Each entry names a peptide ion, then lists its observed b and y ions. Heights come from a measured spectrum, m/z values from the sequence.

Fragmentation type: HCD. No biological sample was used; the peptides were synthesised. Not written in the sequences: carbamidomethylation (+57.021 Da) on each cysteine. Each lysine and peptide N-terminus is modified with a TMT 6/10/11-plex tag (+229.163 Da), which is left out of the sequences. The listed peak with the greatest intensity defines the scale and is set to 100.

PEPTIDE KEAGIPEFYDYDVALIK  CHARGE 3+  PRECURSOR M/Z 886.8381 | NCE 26
- 943.982(100) (b12^2)
- 804.937(86) (b10^2)
- 673.481(82) (y4)
- 993.517(74) (b13^2)
- 1029.035(66) (b14^2)
- 489.360(62) (y2)
- 376.276(54) (y1)
- 479.310(52) (b5^2)
- 602.444(50) (y3)
- 957.613(40) (b5)
- 665.892(39) (b8^2)
- 1085.577(36) (b15^2)
- 747.424(34) (b9^2)
- 851.451(32) (y12^2)
- 772.549(28) (y5)
- 592.358(27) (b7^2)
- 1050.640(17) (y7)
- 1165.667(13) (y8)
- 527.837(9) (b6^2)
- 1328.730(8) (y9)
- 422.768(6) (b4^2)
- 394.258(5) (b3^2)
- 844.529(5) (b4)
- 358.739(4) (b2^2)
- 1475.798(4) (y10)
- 1701.894(4) (y12)
- 1183.709(3) (b7)
- 1330.777(3) (b8)

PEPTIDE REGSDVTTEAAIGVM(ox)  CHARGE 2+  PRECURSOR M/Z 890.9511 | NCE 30
- 673.841(100) (b11^2)
- 758.894(91) (b13^2)
- 166.053(44) (y1)
- 730.383(43) (b12^2)
- 638.323(42) (b10^2)
- 808.428(38) (b14^2)
- 1346.675(27) (b11)
- 602.804(19) (b9^2)
- 1459.759(19) (b12)
- 322.143(16) (y3)
- 774.394(16) (b5)
- 435.227(14) (y4)
- 265.122(11) (y2)
- 1204.601(10) (b9)
- 1275.638(10) (b10)
- 1516.781(10) (b13)
- 873.463(6) (b6)
- 506.264(4) (y5)
- 1615.849(4) (b14)
- 974.510(3) (b7)
- 386.271(2) (b1)
- 538.283(2) (b8^2)
- 1075.558(2) (b8)
- 515.314(1) (b2)
- 577.301(1) (y6)

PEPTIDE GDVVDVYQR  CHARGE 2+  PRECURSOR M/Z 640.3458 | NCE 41
- 715.382(100) (b5)
- 565.309(53) (y4)
- 402.219(37) (b2)
- 175.119(34) (y1)
- 501.287(25) (b3)
- 814.451(19) (b6)
- 878.473(17) (y7)
- 600.355(12) (b4)
- 303.178(6) (y2)
- 466.241(6) (y3)
- 680.336(5) (y5)
- 977.514(5) (b7)
- 287.192(4) (b1)
- 779.405(4) (y6)
- 993.500(2) (y8)

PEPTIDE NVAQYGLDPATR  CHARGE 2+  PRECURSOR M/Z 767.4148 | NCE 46
- 444.257(100) (y4)
- 344.213(53) (b1)
- 175.119(35) (y1)
- 443.282(26) (b2)
- 514.319(22) (b3)
- 642.377(18) (b4)
- 276.167(5) (y2)
- 862.462(4) (b6)
- 347.204(3) (y3)
- 805.441(3) (b5)
- 1090.573(2) (b8)
- 1091.548(1) (y10)